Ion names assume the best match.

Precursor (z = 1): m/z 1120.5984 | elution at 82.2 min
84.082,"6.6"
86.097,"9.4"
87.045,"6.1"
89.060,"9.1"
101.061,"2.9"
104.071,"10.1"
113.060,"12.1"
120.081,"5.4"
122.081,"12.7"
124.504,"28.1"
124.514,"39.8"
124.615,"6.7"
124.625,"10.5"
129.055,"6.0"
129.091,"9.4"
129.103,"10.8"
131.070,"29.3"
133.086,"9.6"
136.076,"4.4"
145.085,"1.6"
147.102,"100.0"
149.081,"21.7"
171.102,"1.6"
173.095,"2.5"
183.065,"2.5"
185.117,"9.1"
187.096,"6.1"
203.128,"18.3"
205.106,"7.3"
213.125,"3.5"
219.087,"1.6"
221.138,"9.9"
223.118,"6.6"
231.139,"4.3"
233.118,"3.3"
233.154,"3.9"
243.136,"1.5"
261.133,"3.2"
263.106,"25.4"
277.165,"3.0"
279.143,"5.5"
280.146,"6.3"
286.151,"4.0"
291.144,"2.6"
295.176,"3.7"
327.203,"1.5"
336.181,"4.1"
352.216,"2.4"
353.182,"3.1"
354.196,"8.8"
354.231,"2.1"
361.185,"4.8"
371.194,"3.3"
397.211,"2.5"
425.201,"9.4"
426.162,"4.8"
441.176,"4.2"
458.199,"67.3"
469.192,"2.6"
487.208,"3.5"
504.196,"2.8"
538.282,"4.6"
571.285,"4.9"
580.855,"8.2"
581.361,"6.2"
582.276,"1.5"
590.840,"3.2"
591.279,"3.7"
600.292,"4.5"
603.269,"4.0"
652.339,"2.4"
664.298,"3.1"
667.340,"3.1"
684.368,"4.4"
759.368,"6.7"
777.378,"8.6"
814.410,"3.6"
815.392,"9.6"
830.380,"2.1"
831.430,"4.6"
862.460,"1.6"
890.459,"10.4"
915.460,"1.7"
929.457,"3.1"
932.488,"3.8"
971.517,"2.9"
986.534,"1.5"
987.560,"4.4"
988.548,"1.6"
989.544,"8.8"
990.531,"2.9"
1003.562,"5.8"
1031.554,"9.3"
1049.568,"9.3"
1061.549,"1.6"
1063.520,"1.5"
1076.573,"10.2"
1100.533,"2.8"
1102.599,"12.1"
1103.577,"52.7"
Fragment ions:
286.151,b2
458.199,b4
571.285,b5
684.368,b6
831.430,b7
932.488,b8
1031.554,b9
667.340,b6-NH3
814.410,b7-NH3
915.460,b8-NH3
1003.562,a9
1102.599,p-H2O
1103.577,p-NH3
86.097,L/I immonium
120.081,F immonium
Top candidate: REGDLLFTVA (99%)
Molecular formula: C50H81N13O16 | Error: -1.2 ppm | Explained intensity: 23% | Bonds covered: 7 of 9 | Protein's organism: Homo sapiens | Measured neutral mass: 1119.591 Da

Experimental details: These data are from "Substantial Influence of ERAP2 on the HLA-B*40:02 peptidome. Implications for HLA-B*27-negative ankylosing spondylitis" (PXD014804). Derived from Homo sapiens. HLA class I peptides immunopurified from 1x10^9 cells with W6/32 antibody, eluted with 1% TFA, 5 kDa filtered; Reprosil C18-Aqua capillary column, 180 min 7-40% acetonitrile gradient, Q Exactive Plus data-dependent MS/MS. Experimental condition: strain: HMy2.C1R transfected with HLA-B*40:02; material: B lymphoblastoid cells; extract: HLA class I-bound peptides (W6/32 immunoaffinity, acid elution). The samples were not digested with a protease. Fragmentation technique: HCD.